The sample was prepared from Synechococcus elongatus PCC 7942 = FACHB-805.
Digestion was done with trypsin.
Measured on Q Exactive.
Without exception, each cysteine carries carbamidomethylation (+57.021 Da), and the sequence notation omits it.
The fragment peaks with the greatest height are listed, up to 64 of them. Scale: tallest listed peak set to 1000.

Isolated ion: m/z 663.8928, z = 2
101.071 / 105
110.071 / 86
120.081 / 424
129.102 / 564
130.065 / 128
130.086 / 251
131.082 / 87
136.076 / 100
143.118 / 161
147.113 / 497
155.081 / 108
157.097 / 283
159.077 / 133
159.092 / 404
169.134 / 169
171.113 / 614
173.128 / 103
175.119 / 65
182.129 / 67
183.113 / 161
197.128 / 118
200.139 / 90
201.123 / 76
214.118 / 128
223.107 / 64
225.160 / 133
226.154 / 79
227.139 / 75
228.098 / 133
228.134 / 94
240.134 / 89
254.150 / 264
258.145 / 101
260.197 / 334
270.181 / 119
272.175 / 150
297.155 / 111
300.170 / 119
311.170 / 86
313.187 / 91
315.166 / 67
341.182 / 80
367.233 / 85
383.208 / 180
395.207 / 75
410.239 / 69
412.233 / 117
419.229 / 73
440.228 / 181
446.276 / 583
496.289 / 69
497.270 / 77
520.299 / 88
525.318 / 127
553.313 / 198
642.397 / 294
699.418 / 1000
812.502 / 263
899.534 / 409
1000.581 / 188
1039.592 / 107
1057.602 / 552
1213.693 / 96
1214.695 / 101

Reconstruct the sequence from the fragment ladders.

The precursor ion at m/z 663.8928 carries charge 2+, so its neutral mass is 1325.771 Da.

From a start of water plus a proton (19.018), the y ions read from the C-terminal end:
y1 147.113: +128.095 = K
y2 260.197: +113.084 = L/I
y3 446.276: +186.079 = W
y5 642.397: +196.121 = a gap (could be P + V, in either order)
y6 699.418: +57.021 = G
y7 812.502: +113.084 = L/I
y8 899.534: +87.032 = S
y9 1000.581: +101.047 = T
y10 1057.602: +57.021 = G
y 1213.693: +156.091 = a gap (could be R, or G + V, in either order)
Between the last y ion and the whole peptide (MH+): 113.09 = L/I

b series, reading in from the N-terminus, initial value a proton (1.007):
b2 171.113: +170.106 = a gap (could be A + V, or G + L/I, in either order)
b3 270.181: +99.068 = V

From b 171.113, y 1213.693 and the neutral mass: 57.02 = G

The steps fix LGVGTSLG[gap 196.121]WLK, where a mass stands for residues that they leave open. Read L as L or I.

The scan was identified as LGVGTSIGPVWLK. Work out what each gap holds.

Gap 196.121 -> PV (196.121)
The peptide's calculated mass is 1325.771 Da.

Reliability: 0.99
Ions assigned: 147.113 is y1 +K, 260.197 is y2 +L, 446.276 is y3 +W, 642.397 is y5 +PV, 699.418 is y6 +G, 812.502 is y7 +I, 899.534 is y8 +S, 1000.581 is y9 +T, 1057.602 is y10 +G, 1213.693 is y12 +GV, 171.113 is b2 +LG, 270.181 is b3 +V, 129.102 is y1-H2O, 130.086 is y1-NH3, 1039.592 is y10-H2O, 520.299 is y10-H2O^2, 410.239 is b5-H2O, 497.270 is b6-H2O, 143.118 is a2, 131.082 is int. GT-CO, 155.081 is int. GP, 157.097 is int. GV, 159.077 is int. GT, 169.134 is int. PV-CO, 173.128 is int. SI-CO, 183.113 is int. SI-H2O, 197.128 is int. PV, 201.123 is int. SI, 214.118 is int. GVG, 240.134 is int. VGT-H2O, 254.150 is int. GPV, 258.145 is int. VGT, 272.175 is int. WL-CO, 300.170 is int. WL, 315.166 is int. GVGT, 367.233 is int. IGPV, 383.208 is int. PVW, 440.228 is int. GPVW, 496.289 is int. PVWL, 159.092 is imm(W), 1214.695 is y12 iso1